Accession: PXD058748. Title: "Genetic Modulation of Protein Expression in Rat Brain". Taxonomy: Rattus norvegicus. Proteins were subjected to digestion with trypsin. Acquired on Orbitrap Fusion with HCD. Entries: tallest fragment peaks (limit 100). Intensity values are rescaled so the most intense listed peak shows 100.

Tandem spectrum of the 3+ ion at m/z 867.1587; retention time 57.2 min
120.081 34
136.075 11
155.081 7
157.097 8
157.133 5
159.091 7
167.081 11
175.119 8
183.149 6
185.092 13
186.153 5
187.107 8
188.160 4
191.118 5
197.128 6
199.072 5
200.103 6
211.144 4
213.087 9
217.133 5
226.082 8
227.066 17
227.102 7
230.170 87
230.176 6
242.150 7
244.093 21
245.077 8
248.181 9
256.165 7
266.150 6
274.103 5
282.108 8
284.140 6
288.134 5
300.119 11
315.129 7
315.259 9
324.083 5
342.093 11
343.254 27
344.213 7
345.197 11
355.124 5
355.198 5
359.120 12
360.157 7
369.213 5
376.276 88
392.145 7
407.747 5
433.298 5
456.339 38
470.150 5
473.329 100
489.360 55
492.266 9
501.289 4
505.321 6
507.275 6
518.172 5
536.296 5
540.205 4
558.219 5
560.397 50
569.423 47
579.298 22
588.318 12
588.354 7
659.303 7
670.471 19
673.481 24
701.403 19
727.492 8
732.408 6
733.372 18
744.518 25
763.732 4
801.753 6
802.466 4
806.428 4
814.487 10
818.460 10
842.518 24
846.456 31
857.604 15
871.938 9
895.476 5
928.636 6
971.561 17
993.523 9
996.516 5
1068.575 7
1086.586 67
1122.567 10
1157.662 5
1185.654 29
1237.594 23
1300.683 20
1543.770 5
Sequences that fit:
#1 (tmt)-IIITGDEDVDQDQALALAIK(tmt) (confidence 0.99)
Mods: a TMT 6/10/11-plex tag on the N-terminus and a TMT 6/10/11-plex tag on K20
Mass error: +0.8 ppm
Share of listed intensity explained: 53%
Cleavages seen: 18 of 19
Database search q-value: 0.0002
Protein's organism: Rattus norvegicus
Identified fragments:
376.276  y1
489.360  y2
560.397  y3
673.481  y4
744.518  y5
857.604  y6
928.636  y7
343.254  b1
456.339  b2
569.423  b3
670.471  b4
727.492  b5
842.518  b6
971.561  b7
1086.586  b8
1185.654  b9
1300.683  b10
1543.770  b12
1068.575  b8-H2O
315.259  a1
1157.662  a9
200.103  internal QA
227.066  internal DE-H2O
244.093  internal DQ
245.077  internal DE
256.165  internal ALA
274.103  internal TGD
315.129  internal DQA
359.120  internal DQD
230.170  cleaved tag